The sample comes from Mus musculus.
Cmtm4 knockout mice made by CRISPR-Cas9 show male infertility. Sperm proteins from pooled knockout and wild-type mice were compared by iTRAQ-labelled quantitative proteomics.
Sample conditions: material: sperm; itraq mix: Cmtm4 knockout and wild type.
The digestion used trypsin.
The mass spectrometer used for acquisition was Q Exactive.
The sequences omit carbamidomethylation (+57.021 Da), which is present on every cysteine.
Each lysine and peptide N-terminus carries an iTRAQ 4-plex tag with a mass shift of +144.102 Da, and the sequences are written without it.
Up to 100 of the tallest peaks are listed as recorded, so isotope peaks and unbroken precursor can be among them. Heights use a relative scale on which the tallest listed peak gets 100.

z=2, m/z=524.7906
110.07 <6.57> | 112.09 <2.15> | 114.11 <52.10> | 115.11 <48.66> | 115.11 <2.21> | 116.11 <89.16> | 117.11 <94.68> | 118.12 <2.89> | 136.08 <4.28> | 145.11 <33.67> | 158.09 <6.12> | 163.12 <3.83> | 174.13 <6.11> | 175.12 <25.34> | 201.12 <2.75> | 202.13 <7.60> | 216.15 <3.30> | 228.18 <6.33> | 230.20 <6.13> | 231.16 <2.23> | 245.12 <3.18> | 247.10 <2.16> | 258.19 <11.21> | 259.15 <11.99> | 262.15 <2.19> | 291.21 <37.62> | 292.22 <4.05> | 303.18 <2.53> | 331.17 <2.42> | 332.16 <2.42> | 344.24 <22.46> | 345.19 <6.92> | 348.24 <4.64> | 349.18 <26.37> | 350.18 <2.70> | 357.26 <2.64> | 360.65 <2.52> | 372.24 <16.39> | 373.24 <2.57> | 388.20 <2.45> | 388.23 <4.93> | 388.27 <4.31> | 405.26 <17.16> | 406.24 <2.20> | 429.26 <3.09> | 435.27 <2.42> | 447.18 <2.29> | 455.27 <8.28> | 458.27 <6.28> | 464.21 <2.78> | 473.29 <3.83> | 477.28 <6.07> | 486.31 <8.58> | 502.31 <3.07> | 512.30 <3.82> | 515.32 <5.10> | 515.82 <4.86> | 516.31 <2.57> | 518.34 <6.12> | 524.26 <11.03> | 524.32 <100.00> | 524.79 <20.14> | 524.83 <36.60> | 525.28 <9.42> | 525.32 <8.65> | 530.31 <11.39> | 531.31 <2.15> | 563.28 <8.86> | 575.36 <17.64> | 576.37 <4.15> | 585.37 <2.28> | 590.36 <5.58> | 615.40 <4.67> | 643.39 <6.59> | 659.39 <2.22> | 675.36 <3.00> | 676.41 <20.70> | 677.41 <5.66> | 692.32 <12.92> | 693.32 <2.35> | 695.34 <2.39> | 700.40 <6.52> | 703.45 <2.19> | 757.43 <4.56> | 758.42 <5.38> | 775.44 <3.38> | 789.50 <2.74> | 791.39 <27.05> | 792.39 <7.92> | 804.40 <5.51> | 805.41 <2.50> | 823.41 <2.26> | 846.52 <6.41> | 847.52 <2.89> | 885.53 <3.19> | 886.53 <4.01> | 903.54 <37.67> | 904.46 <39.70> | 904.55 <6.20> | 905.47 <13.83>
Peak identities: {"175.12": "y1 +R", "262.15": "y2 +S", "349.18": "y3 +S", "464.21": "y4 +D", "563.28": "y5 +V", "692.32": "y6 +E", "791.39": "y7 +V", "258.19": "b1 +L", "357.26": "b2 +V", "486.31": "b3 +E", "585.37": "b4 +V", "700.40": "b5 +D", "158.09": "y1-17", "245.12": "y2-17", "331.17": "y3-18", "332.16": "y3-17", "447.18": "y4-17", "230.20": "a1", "524.79": "prec^2", "112.09": "imm(R-17)", "145.11": "tag ion", "114.11": "tag reporter", "115.11": "tag reporter", "115.11": "tag reporter", "116.11": "tag reporter", "117.11": "tag reporter", "118.12": "tag reporter 13C", "350.18": "y3 13C", "693.32": "y6 13C", "792.39": "y7 13C"}
Proposed peptide: LVEVDSSR (99%)
Mods: only the fixed ones | Elemental formula: C41[13C]3H77N12[15N]O16 | Calculated mass: 1047.5682 Da | Cleavages seen: 7 of 7 | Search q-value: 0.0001 | From protein: Lamin-B2 (Lmnb2, P21619) | Residues: 219-226 | Residues whose order the peaks leave open: none